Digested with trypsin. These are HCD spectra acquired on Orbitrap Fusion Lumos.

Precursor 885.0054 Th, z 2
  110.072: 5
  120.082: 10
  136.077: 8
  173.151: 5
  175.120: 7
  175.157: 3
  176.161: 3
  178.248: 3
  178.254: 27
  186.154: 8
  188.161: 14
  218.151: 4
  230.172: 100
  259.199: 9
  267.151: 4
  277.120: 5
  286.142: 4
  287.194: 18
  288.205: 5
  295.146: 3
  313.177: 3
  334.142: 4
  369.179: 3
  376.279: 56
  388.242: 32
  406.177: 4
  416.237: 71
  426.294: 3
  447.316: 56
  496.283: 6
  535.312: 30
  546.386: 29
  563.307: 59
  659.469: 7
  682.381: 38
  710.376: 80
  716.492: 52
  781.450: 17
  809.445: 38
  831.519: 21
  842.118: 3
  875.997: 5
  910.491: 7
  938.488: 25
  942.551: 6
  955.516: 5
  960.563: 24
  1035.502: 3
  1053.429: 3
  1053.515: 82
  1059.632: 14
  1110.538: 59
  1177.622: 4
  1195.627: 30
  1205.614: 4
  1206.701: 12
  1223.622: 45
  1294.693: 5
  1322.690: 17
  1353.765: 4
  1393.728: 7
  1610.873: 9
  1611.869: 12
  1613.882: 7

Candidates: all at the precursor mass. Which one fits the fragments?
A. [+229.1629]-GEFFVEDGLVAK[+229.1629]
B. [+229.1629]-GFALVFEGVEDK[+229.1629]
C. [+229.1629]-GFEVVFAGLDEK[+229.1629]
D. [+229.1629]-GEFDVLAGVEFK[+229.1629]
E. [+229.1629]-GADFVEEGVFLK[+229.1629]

Option: A; peptide: [+229.1629]-GEFFVEDGLVAK[+229.1629].

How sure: 0.99
Identified fragments: {"immonium F": 120.082, "cleaved tag": 230.172, "a1": 259.199, "internal FF-28": 267.151, "internal EF": 277.120, "internal DGL": 286.142, "b1": 287.194, "internal FF": 295.146, "y1": 376.279, "a2": 388.242, "b2": 416.237, "y2": 447.316, "a3": 535.312, "y3": 546.386, "b3": 563.307, "y4": 659.469, "a4": 682.381, "b4": 710.376, "y5": 716.492, "a5": 781.450, "b5": 809.445, "y6": 831.519, "prec-18^2": 875.997, "a6": 910.491, "b6": 938.488, "y7-18": 942.551, "y7": 960.563, "b7-18": 1035.502, "b7": 1053.515, "y8": 1059.632, "b8": 1110.538, "a9": 1195.627, "b9-18": 1205.614, "y9": 1206.701, "b9": 1223.622, "a10": 1294.693, "b10": 1322.690, "y10": 1353.765, "b11": 1393.728}